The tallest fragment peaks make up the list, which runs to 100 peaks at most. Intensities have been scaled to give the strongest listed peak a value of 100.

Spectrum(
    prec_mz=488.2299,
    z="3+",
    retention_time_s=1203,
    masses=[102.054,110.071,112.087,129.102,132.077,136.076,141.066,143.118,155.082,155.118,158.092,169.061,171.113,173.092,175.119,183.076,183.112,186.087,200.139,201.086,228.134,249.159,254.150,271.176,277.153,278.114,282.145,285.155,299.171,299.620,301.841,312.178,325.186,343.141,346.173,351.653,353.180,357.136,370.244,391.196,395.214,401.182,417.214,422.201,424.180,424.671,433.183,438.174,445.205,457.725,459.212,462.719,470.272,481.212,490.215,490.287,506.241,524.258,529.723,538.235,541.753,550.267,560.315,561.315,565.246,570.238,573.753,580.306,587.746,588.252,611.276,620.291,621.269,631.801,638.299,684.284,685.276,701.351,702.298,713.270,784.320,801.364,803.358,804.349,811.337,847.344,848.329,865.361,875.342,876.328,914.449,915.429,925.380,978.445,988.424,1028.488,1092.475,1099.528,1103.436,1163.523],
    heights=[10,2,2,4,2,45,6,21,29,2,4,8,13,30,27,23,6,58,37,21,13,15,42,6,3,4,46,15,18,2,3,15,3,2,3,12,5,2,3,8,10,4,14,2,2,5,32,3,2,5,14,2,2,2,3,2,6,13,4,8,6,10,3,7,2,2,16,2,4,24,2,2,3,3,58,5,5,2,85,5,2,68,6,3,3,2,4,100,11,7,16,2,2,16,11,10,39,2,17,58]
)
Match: EAVANLYNEM[Oxidation]HR
Chance of being right: 99%
Other possibilities: nothing close
PTMs: oxidation on M10
Mass error: +0.6 ppm
Share of listed intensity explained: 76%
Backbone bonds with an ion: 9 of 11
Taxon: Sordaria macrospora
Measured neutral mass: 1461.668 Da
What each peak is: 102.054 (a1), 110.071 (imm(H)), 112.087 (imm(R-NH3)), 136.076 (imm(Y)), 143.118 (internal AV-CO), 158.092 (y1-NH3), 171.113 (internal AV), 173.092 (a2), 175.119 (y1), 183.076 (b2-H2O), 186.087 (internal AN), 200.139 (internal NL-CO), 201.086 (b2), 228.134 (internal NL), 249.159 (internal LY-CO), 277.153 (internal LY), 278.114 (internal YN), 282.145 (b3-H2O), 285.155 (internal VAN), 299.171 (internal ANL), 312.178 (y2), 343.141 (y5-NH3++), 351.653 (y5++), 353.180 (b4-H2O), 391.196 (internal NLY), 395.214 (y3-CH4SO), 401.182 (y6-CH4SO++), 424.180 (y6-H2O++), 424.671 (y6-NH3++), 433.183 (y6++), 459.212 (y3), 481.212 (y7-NH3++), 524.258 (y4-CH4SO), 538.235 (y8-NH3++), 570.238 (y4-H2O), 573.753 (y9-NH3++), 580.306 (b6-H2O), 588.252 (y4), 631.801 (y10++), 638.299 (y5-CH4SO), 684.284 (y5-H2O), 685.276 (y5-NH3), 702.298 (y5), 801.364 (y6-CH4SO), 847.344 (y6-H2O), 848.329 (y6-NH3), 865.361 (y6), 914.449 (y7-CH4SO), 978.445 (y7), 1028.488 (y8-CH4SO), 1099.528 (y9-CH4SO), 1163.523 (y9)

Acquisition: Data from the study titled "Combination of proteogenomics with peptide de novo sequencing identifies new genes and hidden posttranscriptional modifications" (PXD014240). The sample derives from Sordaria macrospora. Experimental condition: strain: R19027 (wild type); genotype: wild type; genome: PRJNA391581; material: mycelium; time: 7 days; medium: BMM liquid medium; method: trypsin digestion, pH 8. Protease: trypsin.